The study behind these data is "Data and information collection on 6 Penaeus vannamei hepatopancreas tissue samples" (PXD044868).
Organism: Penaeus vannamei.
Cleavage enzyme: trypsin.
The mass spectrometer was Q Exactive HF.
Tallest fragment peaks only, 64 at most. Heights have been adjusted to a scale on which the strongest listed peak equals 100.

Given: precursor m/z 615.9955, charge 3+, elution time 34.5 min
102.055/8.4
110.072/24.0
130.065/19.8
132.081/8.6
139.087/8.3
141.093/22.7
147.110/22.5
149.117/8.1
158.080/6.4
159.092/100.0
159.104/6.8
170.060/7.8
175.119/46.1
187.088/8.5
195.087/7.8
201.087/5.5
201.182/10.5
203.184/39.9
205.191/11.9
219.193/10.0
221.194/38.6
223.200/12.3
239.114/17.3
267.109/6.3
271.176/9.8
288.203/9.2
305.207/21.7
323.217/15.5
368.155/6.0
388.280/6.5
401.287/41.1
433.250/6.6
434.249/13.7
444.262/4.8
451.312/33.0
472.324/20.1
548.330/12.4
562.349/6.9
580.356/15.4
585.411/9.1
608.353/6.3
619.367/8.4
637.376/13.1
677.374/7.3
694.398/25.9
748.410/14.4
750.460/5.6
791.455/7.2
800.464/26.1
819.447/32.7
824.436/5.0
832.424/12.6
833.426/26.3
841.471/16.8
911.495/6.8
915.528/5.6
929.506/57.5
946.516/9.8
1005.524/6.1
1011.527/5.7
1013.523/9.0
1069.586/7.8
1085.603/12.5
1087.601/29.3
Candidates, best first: {"K[+304.2054]DAEAWFNEK[+304.2054]": "strong, 85%", "[+304.2054]-KDAEAWFNEK[+304.2054]": "very weak, 5%"}
Positional isomers that this scan does not fully resolve.
Mods: an iTRAQ 8-plex tag on K1 and an iTRAQ 8-plex tag on K10 | Chemical formula: C70[13C]14H128N20[15N]2O24 | Matched intensity: 29% | Protein: Keratin, type I cytoskeletal 10 (KRT10, P13645) | Neutral mass: 1844.965 Da
Peak labels for the first candidate:
| m/z | ion |
|---|---|
| 451.312 | y1 |
| 580.356 | y2 |
| 694.398 | y3 |
| 841.471 | y4 |
| 548.330 | b2 |
| 619.367 | b3 |
| 748.410 | b4 |
| 819.447 | b5 |
| 1005.524 | b6 |
| 562.349 | y2-H2O |
| 677.374 | y3-NH3 |
| 824.436 | y4-NH3 |
| 791.455 | a5 |
| 102.055 | Imm-E |
| 159.092 | Imm-W |